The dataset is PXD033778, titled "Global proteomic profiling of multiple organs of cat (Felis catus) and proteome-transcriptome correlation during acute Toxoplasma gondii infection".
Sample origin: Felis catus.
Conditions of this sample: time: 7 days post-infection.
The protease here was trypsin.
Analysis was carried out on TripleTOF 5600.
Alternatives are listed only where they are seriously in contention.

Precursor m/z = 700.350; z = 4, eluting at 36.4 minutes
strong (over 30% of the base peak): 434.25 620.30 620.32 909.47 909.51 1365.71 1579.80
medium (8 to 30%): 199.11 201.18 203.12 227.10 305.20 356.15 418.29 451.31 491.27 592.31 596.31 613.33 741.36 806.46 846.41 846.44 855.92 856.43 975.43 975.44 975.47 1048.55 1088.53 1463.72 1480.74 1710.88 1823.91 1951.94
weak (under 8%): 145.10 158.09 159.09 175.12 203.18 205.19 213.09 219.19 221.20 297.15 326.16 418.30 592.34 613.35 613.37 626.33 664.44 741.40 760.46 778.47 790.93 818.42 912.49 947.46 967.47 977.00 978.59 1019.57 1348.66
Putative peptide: [iTRAQ8plex]-EGEPEELMVDNWRPAQPLNNR
Est. probability: 0.99
PTMs: an iTRAQ 8-plex tag on the N-terminus | Formula: C113[13C]7H188N35[15N]O39S | Calculated monoisotopic mass: 2797.3760 Da | Explained intensity: 56% | Source protein: Carbonic anhydrase (CA2, A0ABI7XXQ5) | Location: 236-256 | Observed mass: 2797.371 Da
Peak assignments:
* 175.12 = y1
* 613.35 = y5
* 741.40 = y6
* 909.51 = y8
* 626.33 = y10 2+
* 1365.71 = y11
* 1480.74 = y12
* 1579.80 = y13
* 1710.88 = y14
* 855.92 = y14 2+
* 1823.91 = y15
* 912.49 = y15 2+
* 977.00 = y16 2+
* 434.25 = b1
* 491.27 = b2
* 620.32 = b3
* 846.41 = b5
* 975.47 = b6
* 1088.53 = b7
* 158.09 = y1-NH3
* 596.31 = y5-NH3
* 1048.55 = y9-NH3
* 1463.72 = y12-NH3
* 818.42 = a5
* 947.46 = a6
* 199.11 = int EP-CO
* 227.10 = int EP
* 356.15 = int EPE
* 159.09 = imm(W)